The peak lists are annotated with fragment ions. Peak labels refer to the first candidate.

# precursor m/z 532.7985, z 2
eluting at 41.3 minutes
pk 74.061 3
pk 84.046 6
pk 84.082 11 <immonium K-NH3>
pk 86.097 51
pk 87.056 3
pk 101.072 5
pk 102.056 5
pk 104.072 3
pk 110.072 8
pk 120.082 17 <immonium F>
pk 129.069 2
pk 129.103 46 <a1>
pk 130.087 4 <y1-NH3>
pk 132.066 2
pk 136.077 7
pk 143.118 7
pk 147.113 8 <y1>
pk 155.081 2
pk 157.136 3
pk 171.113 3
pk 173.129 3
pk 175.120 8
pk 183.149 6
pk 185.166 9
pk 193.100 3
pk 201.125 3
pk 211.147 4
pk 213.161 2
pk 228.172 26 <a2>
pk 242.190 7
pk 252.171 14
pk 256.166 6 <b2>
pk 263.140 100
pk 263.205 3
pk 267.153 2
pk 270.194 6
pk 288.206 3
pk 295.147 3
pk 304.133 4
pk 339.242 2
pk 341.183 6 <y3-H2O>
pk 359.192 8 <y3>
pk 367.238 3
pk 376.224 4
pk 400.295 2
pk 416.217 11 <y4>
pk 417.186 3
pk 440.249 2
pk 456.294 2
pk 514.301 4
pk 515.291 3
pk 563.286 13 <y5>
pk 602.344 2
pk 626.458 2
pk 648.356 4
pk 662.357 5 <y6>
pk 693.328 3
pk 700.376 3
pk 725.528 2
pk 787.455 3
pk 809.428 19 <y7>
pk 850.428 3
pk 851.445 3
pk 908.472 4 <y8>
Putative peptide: [Carbamidomethyl]-VVFVFGPDK [0.85]
Mods: carbamidomethylation on the N-terminus
Formula: C52H77N11O13
Monoisotopic mass: 1063.5702 Da
Precursor mass error: +11.5 ppm
Share of listed intensity explained: 35%
Cleavages seen: 7 of 8
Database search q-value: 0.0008
Organism: Homo sapiens
Neutral mass: 1063.582 Da

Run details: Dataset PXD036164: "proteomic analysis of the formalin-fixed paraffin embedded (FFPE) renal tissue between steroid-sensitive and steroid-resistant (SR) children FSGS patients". Source species: Homo sapiens. Recorded for this sample: material: kidney biopsy, formalin-fixed paraffin-embedded; clinical group: focal segmental glomerulosclerosis (children). Proteolysis was carried out with trypsin. Precursors were fragmented using HCD; instrument: Q Exactive HF.